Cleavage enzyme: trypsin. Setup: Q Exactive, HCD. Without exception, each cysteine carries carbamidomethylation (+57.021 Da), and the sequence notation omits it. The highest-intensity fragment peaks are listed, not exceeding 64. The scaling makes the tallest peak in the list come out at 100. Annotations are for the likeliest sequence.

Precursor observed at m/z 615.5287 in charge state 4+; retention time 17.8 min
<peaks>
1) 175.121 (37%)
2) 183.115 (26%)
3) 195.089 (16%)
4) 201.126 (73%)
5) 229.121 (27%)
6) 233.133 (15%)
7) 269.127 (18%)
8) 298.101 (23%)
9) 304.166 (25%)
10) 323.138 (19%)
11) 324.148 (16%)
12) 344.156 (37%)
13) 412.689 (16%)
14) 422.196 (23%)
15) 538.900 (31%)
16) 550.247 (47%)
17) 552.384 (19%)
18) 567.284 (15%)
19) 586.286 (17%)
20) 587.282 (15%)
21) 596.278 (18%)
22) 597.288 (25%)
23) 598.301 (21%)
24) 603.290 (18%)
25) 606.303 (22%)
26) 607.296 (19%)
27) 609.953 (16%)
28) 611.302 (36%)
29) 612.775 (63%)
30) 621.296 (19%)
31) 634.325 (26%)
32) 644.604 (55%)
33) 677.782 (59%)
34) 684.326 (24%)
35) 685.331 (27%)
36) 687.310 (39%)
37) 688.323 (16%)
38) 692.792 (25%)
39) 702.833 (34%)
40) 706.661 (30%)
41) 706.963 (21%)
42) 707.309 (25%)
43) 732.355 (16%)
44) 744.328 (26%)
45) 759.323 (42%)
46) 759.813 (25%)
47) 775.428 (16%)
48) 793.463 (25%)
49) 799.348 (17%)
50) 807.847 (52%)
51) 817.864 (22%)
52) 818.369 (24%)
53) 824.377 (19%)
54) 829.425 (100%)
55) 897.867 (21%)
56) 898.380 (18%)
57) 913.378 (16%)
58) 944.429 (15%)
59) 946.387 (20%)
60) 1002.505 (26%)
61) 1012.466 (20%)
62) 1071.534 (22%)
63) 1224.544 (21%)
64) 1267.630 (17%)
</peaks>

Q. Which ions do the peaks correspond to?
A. a2 (201.126), y10^2 (612.775), y15^3 (644.604), y4 (550.247), y5 (687.310), y5^2 (344.156), y1 (175.121), b2 (229.121), y17^3 (744.328), y11^2 (692.792), b13^2 (818.369), y13^2 (817.864), y14^2 (897.867), y10 (1224.544), y6 (824.377), y6^2 (412.689), b7-H2O (944.429)

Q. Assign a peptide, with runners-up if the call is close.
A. EVLWHCHLCPSSEHHQSCR 99%

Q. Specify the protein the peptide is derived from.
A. Isoform Delta of Poliovirus receptor (PVR, P15151-4), residues 373 to 391.

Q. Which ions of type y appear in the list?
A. y1, y4, y5, y6, y10, y11, y13, y14, y15 and y17.

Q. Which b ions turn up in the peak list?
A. b2 and b13.

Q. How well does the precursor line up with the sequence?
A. m/z calculated: 615.5192. Resulting error: +15.4 ppm.